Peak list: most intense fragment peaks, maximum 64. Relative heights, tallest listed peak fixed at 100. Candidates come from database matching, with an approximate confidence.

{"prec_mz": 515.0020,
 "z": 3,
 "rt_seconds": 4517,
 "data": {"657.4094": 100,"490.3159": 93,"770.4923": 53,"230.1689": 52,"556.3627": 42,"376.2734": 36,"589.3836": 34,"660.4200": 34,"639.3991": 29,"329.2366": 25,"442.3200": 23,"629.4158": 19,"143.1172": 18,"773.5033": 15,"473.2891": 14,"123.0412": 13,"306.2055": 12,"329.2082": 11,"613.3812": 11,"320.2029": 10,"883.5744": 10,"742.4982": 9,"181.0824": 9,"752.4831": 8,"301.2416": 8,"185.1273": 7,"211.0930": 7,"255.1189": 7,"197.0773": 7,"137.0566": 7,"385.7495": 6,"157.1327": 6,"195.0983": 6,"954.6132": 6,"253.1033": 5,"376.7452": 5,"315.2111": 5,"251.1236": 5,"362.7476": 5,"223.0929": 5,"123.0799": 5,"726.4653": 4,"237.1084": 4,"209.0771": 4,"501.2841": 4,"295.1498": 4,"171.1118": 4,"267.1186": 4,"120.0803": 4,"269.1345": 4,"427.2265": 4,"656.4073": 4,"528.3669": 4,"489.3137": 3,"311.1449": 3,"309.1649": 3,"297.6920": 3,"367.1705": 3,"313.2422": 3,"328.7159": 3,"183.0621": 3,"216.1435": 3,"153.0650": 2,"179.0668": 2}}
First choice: [TMT6plex]-VLNTLLAVNK[TMT6plex]
Match confidence: 99%
Modified residues: a TMT 6/10/11-plex tag on the N-terminus and a TMT 6/10/11-plex tag on K10 | Calculated monoisotopic mass: 1541.9911 Da | Organism: Mus musculus | Order not shown by the fragments: none
Interpreted peaks:
143.12: AV-28 internal
157.13: LA-28 internal
171.11: AV internal
185.13: LA internal
230.17: intact tag
301.24: a1
329.24: b1
376.27: y1
442.32: b2
473.29: y2-17
490.32: y2
528.37: a3
556.36: b3
589.38: y3
629.42: a4
639.40: b4-18
657.41: b4
660.42: y4
742.50: a5
752.48: b5-18
770.49: b5
773.50: y5
883.57: b6
954.61: b7

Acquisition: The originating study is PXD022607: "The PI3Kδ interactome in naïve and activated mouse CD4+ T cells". Biological source: Mus musculus. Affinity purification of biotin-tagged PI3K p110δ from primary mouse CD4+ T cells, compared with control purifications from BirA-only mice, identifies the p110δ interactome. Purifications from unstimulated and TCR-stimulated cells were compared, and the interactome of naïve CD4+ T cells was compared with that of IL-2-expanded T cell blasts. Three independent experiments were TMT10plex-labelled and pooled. Experimental condition: material: CD4+ T cell blasts; extract: streptavidin affinity purification; mixed: p110δ-AviTag vs control pull-down, unstimulated vs TCR-stimulated. The protease used was trypsin. Run on Q Exactive Plus, fragmented with HCD.